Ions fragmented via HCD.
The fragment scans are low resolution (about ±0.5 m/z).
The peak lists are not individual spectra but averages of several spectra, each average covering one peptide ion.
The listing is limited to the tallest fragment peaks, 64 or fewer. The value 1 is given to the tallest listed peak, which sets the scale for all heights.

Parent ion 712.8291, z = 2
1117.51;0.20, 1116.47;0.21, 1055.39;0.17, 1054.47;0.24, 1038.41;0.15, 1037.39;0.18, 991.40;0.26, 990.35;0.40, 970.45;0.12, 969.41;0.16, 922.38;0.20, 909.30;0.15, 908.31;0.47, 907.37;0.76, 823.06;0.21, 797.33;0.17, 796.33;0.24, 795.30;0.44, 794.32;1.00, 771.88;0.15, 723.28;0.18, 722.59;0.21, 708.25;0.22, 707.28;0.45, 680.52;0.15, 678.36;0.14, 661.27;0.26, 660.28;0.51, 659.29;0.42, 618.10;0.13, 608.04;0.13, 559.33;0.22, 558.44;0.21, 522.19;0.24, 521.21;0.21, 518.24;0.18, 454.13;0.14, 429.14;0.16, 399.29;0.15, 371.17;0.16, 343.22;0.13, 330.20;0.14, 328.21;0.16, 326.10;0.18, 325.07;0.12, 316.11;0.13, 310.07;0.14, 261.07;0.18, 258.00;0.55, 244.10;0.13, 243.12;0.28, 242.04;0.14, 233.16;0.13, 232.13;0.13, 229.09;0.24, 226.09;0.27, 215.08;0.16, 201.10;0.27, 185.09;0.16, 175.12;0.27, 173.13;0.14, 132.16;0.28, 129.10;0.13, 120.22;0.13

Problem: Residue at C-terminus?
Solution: Arginine (R).

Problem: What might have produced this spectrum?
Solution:
  ADALM[+15.9949]LSGESAMGR, 0.99

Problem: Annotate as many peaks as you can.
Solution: 794.32 (y8), 907.37 (y9), 258.00 (b3), 908.31 (y9 iso1), 707.28 (y7), 795.30 (y8 iso1), 175.12 (y1), 1054.47 (y10), 708.25 (y7 iso1), 521.21 (y5), 518.24 (b5), 1037.39 (y10-17), 1055.39 (y10 iso1), 371.17 (b4), 215.08 (y2-17), 1038.41 (y10-17 iso1), 232.13 (y2), 343.22 (a4)